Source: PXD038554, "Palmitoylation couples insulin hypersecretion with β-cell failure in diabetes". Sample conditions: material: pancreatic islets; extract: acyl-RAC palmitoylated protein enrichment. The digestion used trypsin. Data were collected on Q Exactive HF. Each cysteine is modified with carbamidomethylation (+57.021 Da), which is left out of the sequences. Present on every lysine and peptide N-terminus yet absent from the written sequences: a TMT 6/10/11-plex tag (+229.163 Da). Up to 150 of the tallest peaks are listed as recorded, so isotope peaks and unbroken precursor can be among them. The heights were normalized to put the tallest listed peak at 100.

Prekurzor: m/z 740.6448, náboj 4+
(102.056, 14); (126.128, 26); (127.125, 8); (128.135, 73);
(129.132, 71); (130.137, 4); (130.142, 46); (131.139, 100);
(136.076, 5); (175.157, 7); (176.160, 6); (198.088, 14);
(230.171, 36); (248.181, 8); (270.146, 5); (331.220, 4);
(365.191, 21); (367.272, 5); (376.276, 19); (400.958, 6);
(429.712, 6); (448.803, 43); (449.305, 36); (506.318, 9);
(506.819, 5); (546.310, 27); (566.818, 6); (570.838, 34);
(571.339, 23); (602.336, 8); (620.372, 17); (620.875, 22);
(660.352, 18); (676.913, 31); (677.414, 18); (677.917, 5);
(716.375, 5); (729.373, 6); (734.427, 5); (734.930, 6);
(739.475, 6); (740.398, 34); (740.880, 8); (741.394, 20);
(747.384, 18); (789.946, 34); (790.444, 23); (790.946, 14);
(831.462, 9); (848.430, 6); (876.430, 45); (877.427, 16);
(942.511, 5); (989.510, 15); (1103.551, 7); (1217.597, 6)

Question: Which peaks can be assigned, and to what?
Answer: 376.276 y1, 367.272 y2(2+), 448.803 y3(2+), 506.318 y4(2+), 570.838 y5(2+), 620.372 y6(2+), 676.913 y7(2+), 734.427 y8(2+), 331.220 b1, 546.310 b3, 660.352 b4, 747.384 b5, 876.430 b6, 989.510 b7, 1103.551 b8, 1217.597 b9, 789.946 y9-17(2+), 729.373 b5-18, 848.430 a6, 102.056 immonium E, 136.076 immonium Y, 230.171 intact tag, 126.128 reporter ion, 127.125 reporter ion, 128.135 reporter ion, 129.132 reporter ion, 130.137 reporter ion, 130.142 reporter ion, 131.139 reporter ion, 449.305 y3(2+) 13C, 506.819 y4(2+) 13C, 571.339 y5(2+) 13C, 620.875 y6(2+) 13C, 677.414 y7(2+) 13C, 677.917 y7(2+) 13C2, 734.930 y8(2+) 13C, 790.444 y9-17(2+) 13C, 790.946 y9-17(2+) 13C2, 877.427 b6 13C

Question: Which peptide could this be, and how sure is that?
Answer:
#1 TSQNSELNNM(+15.99)QDLVEDYKK, 99%

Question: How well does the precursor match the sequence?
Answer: Since the calculated m/z is 740.6376, the error works out to +9.7 ppm.

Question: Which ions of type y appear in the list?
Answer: y1, y2, y3, y4, y5, y6, y7 and y8.

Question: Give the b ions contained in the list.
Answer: b1, b3, b4, b5, b6, b7, b8 and b9.